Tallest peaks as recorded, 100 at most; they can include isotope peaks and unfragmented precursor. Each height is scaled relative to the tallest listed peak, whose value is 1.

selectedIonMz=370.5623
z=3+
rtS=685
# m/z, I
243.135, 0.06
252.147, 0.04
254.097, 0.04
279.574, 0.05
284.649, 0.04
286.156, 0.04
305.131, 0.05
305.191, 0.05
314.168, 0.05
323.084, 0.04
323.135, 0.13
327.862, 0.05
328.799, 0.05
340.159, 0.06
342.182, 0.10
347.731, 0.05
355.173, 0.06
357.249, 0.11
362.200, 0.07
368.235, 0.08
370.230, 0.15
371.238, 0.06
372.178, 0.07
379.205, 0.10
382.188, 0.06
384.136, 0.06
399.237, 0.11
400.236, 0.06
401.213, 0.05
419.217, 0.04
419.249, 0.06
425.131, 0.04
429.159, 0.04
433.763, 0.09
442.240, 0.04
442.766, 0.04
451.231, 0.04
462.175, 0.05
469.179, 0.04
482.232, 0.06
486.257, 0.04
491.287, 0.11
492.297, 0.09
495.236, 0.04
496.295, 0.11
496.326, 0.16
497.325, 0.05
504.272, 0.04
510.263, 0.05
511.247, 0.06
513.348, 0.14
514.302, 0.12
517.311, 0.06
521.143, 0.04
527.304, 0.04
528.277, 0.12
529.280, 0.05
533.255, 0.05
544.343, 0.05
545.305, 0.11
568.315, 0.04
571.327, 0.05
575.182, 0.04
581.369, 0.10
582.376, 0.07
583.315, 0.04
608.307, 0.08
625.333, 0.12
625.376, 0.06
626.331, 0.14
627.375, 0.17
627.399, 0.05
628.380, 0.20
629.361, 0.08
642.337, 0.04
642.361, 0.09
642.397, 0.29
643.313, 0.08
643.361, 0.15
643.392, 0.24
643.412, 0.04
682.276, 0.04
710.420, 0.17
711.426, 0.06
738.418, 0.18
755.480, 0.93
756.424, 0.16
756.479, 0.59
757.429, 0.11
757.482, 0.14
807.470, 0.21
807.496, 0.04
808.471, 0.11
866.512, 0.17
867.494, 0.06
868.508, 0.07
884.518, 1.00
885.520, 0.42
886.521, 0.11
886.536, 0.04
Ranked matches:
#1 KPELERPIK [0.99]
Modified residues: none
Molecular formula: C50H88N14O14
Calculated mass: 1108.6604 Da
Bond coverage: 6 of 8
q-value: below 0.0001
Protein match: Large neutral amino acids transporter small subunit 1 (SLC7A5, Q01650)
Residues: 422-430
Neutral mass: 1108.665 Da
Order taken from the database: P7-K9
Ion assignments:
mz,ion
327.862,y8+++
357.249,y3+
372.178,int ELE
399.237,int LER
433.763,y7-H2O++
442.766,y7++
491.287,y8++
496.326,y4-NH3+
497.325,y4-NH3+ isotope
513.348,y4+
528.277,int ELER
529.280,int ELER isotope
625.333,int PELER
625.376,y5-NH3+
642.397,y5+
755.480,y6+
756.479,y6+ isotope
757.482,y6+ 2nd isotope
866.512,y7-H2O+
867.494,y7-NH3+
884.518,y7+
885.520,y7+ isotope
886.521,y7+ 2nd isotope

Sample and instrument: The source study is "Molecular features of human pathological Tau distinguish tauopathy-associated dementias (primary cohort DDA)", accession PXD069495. Source organism: Homo sapiens. Sample conditions: material: cerebral cortex; clinical group: chronic traumatic encephalopathy; extract: sarkosyl-insoluble fraction. Protein cleavage by trypsin. Instrument used: timsTOF Pro.